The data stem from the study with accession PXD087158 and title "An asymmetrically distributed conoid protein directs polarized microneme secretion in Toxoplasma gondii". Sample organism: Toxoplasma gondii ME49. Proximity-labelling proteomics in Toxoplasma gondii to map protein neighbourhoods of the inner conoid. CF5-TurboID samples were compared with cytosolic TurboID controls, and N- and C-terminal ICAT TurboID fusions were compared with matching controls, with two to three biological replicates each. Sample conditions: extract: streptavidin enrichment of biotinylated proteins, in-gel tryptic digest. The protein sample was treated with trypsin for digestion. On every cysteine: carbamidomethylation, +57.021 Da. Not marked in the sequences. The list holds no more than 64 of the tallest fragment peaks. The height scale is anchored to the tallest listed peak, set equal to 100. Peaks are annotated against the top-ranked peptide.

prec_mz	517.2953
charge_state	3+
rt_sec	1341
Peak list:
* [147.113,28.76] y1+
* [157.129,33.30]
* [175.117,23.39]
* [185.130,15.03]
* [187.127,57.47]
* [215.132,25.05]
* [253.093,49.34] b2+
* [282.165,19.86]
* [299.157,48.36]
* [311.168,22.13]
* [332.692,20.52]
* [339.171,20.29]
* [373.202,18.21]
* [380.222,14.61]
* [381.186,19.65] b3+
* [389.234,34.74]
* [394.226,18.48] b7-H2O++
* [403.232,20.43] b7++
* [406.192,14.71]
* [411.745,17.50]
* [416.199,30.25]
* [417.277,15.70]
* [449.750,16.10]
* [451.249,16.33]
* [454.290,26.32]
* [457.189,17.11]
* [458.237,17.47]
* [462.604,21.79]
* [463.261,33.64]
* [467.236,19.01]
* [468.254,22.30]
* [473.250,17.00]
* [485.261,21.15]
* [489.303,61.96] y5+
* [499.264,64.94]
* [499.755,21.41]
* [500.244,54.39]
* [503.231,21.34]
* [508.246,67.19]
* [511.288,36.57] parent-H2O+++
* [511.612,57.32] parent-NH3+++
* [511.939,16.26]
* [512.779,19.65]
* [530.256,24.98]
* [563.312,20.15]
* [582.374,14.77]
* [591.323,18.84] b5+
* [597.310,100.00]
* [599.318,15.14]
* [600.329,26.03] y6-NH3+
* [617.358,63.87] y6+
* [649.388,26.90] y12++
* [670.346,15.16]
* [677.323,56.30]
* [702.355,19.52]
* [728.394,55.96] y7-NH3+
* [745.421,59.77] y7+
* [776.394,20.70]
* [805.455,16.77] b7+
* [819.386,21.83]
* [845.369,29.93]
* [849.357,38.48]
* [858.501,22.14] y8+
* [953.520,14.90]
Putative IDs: {"DHKPITLQQGATLK": 0.99}
Mods: none
Precursor mass error: +1.1 ppm
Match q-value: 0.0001
From protein: Pyruvate kinase (PYKI, A0A125YPV4)
Precursor neutral mass: 1548.864 Da
Residues the ladder does not order: D1-H2, P4-I5, G10-L13